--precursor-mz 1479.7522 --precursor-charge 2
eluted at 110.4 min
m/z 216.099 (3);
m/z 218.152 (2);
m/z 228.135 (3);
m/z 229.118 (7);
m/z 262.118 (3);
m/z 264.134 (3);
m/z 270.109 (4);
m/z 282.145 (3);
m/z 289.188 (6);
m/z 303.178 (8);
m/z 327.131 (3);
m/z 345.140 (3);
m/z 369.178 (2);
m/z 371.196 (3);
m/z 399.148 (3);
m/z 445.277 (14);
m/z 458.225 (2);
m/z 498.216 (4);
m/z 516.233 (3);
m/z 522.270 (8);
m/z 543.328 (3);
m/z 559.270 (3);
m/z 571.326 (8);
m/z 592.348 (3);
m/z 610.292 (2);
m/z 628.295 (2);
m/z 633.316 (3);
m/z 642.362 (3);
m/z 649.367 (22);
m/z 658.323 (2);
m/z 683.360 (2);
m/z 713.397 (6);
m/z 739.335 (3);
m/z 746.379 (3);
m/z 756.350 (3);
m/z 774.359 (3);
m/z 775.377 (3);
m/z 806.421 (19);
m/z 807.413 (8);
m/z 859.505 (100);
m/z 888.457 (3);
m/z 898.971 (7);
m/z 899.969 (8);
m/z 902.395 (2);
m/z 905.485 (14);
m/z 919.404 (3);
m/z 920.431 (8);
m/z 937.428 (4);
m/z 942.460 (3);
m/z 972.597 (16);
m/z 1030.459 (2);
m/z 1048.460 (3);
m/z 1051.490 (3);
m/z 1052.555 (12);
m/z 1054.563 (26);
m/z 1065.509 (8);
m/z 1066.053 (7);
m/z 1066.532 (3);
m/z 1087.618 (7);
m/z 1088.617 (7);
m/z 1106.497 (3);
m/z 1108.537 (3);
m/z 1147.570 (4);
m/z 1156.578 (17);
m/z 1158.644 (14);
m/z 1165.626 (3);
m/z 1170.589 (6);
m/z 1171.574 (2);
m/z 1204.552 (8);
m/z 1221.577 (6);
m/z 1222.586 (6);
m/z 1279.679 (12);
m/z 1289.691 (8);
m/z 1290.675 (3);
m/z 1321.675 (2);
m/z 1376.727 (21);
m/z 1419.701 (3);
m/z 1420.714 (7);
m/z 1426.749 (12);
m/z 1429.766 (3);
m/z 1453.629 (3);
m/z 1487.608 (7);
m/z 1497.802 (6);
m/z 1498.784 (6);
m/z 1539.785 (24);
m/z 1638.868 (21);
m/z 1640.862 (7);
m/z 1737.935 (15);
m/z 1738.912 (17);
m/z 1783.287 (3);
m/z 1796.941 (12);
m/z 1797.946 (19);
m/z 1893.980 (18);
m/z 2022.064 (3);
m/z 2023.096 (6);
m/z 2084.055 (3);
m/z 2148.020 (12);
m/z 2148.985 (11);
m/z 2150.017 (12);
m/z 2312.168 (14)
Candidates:
1. ITENTSQYQGVVVYSMADIPLGFGVAAK (confidence 99%)
Mods: none | Formula: C133H208N32O42S | Calculated monoisotopic mass: 2957.4845 Da | From protein: 60S ribosome subunit biogenesis protein NIP7 homolog (NIP7, Q9Y221) | Position in protein: 121-148 | Neutral mass: 2957.490 Da | Stretches of unproven order: I1-N4, S6-Q7, G10-V11, P20-L21, G24-V25, A27-K28
Ion assignments: 216.099 is internal NT, 218.152 is y2+, 228.135 is internal GVA, 229.118 is internal DI, 262.118 is internal GFG, 289.188 is y3+, 327.131 is internal TEN-H2O, 345.140 is internal TEN, 445.277 is y5+, 458.225 is b4+, 559.270 is b5+, 571.326 is internal PLGFGV, 592.348 is y6+, 628.295 is b6-H2O+, 649.367 is y7+, 756.350 is b7-H2O+, 774.359 is b7+, 859.505 is y9+, 919.404 is b8-H2O+, 937.428 is b8+, 972.597 is y10+, 1048.460 is b9-NH3+, 1087.618 is y11+, 1088.617 is y11+ iso1, 1158.644 is y12+, 1204.552 is b11-NH3+, 1221.577 is b11+, 1222.586 is b11+ iso1, 1289.691 is y13+, 1376.727 is y14+, 1419.701 is b13+, 1539.785 is y15+, 1638.868 is y16+, 1737.935 is y17+, 1893.980 is y19+, 2022.064 is y20+

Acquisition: Sample source (organism): Homo sapiens. Recorded for this sample: treatment: SP1 motif DNA; method: label-free; digestion: trypsin and LysC. The peptides result from digestion with trypsin. Fragmented using HCD.